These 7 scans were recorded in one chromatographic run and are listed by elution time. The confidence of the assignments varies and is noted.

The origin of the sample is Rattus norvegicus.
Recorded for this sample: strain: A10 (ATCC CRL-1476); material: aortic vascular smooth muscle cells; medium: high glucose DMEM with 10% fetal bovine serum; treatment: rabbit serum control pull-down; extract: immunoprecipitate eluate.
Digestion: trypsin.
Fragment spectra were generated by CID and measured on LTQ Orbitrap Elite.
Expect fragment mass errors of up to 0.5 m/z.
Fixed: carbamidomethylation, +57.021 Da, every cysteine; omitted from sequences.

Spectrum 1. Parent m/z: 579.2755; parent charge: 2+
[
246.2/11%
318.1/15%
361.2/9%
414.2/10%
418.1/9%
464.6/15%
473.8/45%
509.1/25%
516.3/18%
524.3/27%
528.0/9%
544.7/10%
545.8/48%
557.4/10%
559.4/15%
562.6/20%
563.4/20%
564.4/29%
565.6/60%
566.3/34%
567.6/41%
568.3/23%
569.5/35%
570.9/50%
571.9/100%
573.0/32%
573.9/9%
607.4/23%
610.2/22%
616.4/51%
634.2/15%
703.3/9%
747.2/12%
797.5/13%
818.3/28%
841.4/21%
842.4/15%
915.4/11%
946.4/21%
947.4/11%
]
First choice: none found

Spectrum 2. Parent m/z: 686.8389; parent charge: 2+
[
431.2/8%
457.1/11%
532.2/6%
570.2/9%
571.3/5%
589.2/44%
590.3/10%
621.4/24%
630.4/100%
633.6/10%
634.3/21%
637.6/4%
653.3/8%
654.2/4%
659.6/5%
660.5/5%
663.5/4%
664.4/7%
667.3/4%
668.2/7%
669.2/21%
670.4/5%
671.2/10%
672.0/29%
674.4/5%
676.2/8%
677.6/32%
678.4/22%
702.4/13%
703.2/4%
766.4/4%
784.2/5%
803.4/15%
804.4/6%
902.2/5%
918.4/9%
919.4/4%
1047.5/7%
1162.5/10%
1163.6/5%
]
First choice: IPDEDTIGTQQR
Confidence in the match: 99%
Next best: -
From protein: R3H domain containing 1 (R3hdm1, F1LNT3)
Position in protein: 315-326
Order not fixed by the main ion series: Q10-R12
Assigned peaks: 630.4 y(11)(2+), 589.2 y(5), 677.6 precursor-H2O(2+), 621.4 y(11)-H2O(2+), 803.4 y(7), 702.4 y(6), 1162.5 y(10), 590.3 y(5) iso1, 671.2 b(6), 570.2 b(5), 918.4 y(8), 653.3 b(6)-H2O, 431.2 y(3), 1047.5 y(9), 532.2 y(4), 804.4 y(7) iso1, 1163.6 y(10) iso1, 919.4 y(8) iso1, 703.2 y(6) iso1, 766.4 b(7)-H2O

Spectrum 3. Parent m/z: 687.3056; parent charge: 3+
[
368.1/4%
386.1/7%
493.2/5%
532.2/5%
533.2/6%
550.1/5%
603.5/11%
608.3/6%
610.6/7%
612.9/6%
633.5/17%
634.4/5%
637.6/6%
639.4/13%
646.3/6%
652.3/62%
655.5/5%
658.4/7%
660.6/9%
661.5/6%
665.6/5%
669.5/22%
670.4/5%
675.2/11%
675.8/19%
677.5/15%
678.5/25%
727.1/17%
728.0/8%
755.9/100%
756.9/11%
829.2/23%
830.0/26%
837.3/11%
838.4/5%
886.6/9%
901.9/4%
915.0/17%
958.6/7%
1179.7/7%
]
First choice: unassigned

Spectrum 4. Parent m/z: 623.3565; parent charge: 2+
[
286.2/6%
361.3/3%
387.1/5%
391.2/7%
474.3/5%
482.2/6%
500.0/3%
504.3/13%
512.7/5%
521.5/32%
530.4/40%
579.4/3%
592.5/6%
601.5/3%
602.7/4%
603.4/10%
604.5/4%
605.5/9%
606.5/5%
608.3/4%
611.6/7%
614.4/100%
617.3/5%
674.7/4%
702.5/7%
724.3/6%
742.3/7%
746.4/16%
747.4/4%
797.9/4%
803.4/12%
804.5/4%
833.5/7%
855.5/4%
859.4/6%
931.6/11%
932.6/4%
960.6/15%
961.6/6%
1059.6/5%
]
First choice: SVQQTVELLTK
Confidence in the match: 99%
Next best: -
From protein: Mediator of RNA polymerase II transcription subunit 20 (Med20, Q5XIE9)
Position in protein: 16-26
Order not fixed by the main ion series: S1-V2, L9-K11
Assigned peaks: 614.4 precursor-H2O(2+), 530.4 y(9)(2+), 521.5 y(9)-H2O(2+), 803.4 y(7), 931.6 y(8), 603.4 y(5), 702.5 y(6), 1059.6 y(9), 474.3 y(4), 804.5 y(7) iso1, 604.5 y(5) iso1, 932.6 y(8) iso1, 361.3 y(3)

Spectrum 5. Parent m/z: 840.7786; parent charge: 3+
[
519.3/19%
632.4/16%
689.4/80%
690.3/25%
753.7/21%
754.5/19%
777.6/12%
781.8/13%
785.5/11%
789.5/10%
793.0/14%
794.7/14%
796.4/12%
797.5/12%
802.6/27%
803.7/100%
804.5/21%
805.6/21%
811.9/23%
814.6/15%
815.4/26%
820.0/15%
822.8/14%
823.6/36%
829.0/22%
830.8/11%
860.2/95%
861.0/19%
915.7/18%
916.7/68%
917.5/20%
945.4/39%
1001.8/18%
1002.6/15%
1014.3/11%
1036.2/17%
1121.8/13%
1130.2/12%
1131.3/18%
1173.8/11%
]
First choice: FLGGTTDTTILEADAVLLGLQESR
Confidence in the match: 90%
Next best: -
Order not fixed by the main ion series: F1-V16, Q21-E22
Assigned peaks: 803.7 b(16)(2+), 860.2 b(17)(2+), 689.4 y(6), 916.7 b(18)(2+), 945.4 b(19)(2+), 802.6 y(7), 690.3 y(6) iso1, 519.3 y(4), 915.7 y(8), 1001.8 b(20)(2+), 632.4 y(5), 794.7 b(16)-H2O(2+), 1130.2 b(22)(2+), 1173.8 b(23)(2+), 785.5 y(7)-NH3

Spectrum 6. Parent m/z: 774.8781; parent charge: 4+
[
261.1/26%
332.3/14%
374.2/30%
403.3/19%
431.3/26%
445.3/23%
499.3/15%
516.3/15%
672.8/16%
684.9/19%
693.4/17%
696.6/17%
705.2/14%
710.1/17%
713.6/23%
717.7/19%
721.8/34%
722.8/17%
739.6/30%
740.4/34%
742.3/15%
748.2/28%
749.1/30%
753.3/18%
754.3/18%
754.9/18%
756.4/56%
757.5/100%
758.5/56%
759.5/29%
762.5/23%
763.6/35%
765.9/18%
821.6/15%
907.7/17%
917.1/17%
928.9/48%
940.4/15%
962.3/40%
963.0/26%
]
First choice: unidentified

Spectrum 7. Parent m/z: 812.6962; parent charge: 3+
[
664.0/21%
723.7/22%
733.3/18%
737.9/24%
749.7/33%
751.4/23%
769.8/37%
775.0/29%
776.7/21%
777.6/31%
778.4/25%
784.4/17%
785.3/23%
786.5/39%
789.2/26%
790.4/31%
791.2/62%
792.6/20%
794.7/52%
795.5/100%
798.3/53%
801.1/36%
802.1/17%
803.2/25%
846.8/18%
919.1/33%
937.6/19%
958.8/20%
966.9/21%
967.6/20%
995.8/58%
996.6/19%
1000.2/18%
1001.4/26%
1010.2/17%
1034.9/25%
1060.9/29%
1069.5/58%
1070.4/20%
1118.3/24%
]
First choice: (ac)-ADAFGDELFSVFEDDSTTAAGTK
Confidence in the match: 60%
Next best: other (40%)
Assigned peaks: 995.8 y(19)(2+) or b(18)(2+), 966.9 y(18)(2+)